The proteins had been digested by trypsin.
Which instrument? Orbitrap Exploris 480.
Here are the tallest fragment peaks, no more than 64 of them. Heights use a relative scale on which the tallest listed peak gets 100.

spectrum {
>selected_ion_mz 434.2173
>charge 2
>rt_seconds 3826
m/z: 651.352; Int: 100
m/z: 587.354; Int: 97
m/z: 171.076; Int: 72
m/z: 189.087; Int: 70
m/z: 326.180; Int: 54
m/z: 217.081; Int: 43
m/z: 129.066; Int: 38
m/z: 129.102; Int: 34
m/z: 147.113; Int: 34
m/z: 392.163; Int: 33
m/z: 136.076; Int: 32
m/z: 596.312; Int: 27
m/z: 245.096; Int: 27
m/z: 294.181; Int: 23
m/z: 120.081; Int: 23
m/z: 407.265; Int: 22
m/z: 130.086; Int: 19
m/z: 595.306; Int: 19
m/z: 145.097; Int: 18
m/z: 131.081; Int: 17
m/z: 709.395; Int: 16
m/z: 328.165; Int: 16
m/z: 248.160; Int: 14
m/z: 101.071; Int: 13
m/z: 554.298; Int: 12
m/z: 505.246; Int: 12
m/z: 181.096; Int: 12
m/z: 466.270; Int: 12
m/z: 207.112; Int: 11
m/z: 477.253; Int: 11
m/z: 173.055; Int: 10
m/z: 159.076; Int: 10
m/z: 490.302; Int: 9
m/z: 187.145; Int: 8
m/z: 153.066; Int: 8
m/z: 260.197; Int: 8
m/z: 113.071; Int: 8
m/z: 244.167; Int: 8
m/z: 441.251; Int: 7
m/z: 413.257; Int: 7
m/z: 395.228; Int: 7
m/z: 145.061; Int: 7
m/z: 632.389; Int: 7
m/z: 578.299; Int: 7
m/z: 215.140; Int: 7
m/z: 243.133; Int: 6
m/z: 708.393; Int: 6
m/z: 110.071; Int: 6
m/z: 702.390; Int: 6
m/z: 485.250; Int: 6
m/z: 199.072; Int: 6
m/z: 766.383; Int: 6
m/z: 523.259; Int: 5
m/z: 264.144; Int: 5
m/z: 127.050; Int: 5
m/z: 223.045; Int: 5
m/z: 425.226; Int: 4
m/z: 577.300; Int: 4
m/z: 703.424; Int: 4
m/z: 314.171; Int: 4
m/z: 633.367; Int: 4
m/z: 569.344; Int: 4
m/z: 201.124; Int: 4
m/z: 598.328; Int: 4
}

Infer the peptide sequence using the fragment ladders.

The precursor sits at m/z 434.2173 with charge 2+, so the neutral mass is 866.420 Da.

y ions in order from the C-terminus, measured from water plus a proton (19.018):
y1 147.113: +128.095 = K
y2 260.197: +113.084 = L/I
y3 407.265: +147.068 = F
y4 554.298: +147.033 = M(+15.99)
y5 651.352: +97.054 = P
y6 766.383: +115.031 = D
Remainder from the last y ion to MH+: 101.04 = T

The assignment is TDPM(+15.99)FLK, and calculation gives its mass as 866.421 Da. The ladders do not distinguish L from I.

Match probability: 99%
Annotation:
651.352  y5
587.354  y5-CH4SO
189.087  a2
326.180  y5^2+
217.081  b2
129.102  y1-H2O
147.113  y1
392.163  int. PM(+15.99)F
294.181  y5-CH4SO^2+
120.081  immonium F
407.265  y3
130.086  y1-NH3
554.298  y4
505.246  int. PM(+15.99)FL
490.302  y4-CH4SO
260.197  y2
199.072  b2-H2O
766.383  y6